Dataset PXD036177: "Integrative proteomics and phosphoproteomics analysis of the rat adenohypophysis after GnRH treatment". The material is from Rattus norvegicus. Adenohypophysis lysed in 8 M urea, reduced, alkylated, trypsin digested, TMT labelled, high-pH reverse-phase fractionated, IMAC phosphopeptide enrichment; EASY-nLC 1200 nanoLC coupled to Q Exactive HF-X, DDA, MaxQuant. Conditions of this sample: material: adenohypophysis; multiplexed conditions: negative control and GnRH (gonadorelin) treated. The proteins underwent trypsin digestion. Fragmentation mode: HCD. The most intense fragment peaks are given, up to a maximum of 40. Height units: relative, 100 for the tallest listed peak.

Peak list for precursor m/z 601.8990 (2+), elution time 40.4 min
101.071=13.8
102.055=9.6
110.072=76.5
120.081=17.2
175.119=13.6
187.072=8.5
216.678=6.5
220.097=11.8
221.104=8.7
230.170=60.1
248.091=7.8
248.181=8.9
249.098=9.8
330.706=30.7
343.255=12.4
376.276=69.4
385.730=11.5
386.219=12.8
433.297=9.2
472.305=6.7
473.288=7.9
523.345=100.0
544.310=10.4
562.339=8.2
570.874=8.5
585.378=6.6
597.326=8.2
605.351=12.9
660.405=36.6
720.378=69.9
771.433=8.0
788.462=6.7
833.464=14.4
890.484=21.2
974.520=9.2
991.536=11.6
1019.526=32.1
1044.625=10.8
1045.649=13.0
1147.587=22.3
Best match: (+229.16)-LTVNLGK(+229.16)
Assignment confidence: 30%
Lower-ranked matches: (+229.16)-LQSVLGK(+229.16) 25%
Another sequence also explains some of the peaks.
Ion assignments, taking the likeliest candidate: whole tag (230.170), b(1)+ (343.255), y(1)+ (376.276), y(2)+ (433.297)